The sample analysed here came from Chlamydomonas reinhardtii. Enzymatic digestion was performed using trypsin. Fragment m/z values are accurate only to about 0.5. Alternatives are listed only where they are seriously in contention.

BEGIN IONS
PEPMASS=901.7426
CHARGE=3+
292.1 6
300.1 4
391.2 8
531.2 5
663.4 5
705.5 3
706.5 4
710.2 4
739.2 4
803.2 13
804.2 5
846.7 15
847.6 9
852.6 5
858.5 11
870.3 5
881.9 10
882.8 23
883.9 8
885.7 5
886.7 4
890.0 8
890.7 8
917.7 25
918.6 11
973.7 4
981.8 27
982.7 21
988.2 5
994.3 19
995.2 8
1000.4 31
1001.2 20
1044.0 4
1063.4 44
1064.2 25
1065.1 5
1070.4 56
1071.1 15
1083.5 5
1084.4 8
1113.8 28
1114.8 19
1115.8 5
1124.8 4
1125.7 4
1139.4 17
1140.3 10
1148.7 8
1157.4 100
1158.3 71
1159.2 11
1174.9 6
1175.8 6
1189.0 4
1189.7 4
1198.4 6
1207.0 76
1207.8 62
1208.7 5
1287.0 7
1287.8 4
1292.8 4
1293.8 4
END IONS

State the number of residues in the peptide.
A total of 25 residues.

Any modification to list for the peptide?
Yes (carbamidomethylation on C2 and oxidation on M17).

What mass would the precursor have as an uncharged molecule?
2702.206 Da, found by subtracting 1.00728 from the m/z and multiplying the difference by 3.

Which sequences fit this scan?
MC[Carbamidomethyl]VSTYQAASGAGAAAM[Oxidation]EELRQQTR (high)

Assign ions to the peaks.
292.1: b2+
391.2: b3+
803.2: y15++
846.7: y16++
858.5: y24+++
870.3: b7+
881.9: y17++
917.7: y18++
981.8: y19++
994.3: b9-H2O+
995.2: b9-H2O+ M+1
1063.4: y20++
1113.8: y21++
1139.4: b11-NH3+
1140.3: b11-NH3+ M+1
1157.4: y22++
1207.0: y23++

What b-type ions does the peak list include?
b2, b3 and b7.

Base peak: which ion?
m/z 1157.4: y22++, the last 22 residues (STYQAASGAGAAAMEELRQQTR), charge 2+.

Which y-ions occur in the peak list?
y15, y16, y17, y18, y19, y20, y21, y22, y23 and y24.

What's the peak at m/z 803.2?
It is y15++ at m/z 803.2: the last 15 residues (GAGAAAMEELRQQTR), charge 2+.